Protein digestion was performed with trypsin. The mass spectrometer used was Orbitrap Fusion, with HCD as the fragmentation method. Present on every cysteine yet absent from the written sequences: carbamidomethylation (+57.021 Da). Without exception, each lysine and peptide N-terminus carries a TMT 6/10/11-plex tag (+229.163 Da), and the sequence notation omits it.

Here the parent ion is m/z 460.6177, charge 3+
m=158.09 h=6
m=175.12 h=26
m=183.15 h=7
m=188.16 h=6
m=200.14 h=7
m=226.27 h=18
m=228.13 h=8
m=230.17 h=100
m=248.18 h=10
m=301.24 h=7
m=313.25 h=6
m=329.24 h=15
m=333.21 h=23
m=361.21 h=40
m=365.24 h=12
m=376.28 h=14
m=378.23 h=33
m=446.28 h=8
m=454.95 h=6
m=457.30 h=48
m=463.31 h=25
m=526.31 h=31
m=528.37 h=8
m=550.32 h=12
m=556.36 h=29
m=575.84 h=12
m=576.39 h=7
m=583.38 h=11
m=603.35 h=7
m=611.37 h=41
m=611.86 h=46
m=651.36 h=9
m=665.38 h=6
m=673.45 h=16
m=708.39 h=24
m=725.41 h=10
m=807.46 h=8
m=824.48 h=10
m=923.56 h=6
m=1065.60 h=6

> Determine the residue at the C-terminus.
R (arginine).

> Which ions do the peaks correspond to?
175.12 [y_1], 526.31 [y_6^2], 329.24 [b_1], 457.30 [b_2], 158.09 [y_1-NH3], 301.24 [a_1], 230.17 [whole tag]

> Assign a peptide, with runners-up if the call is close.
VQYLKDR
Conf.: highly likely, 85%

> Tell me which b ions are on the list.
b1 and b2.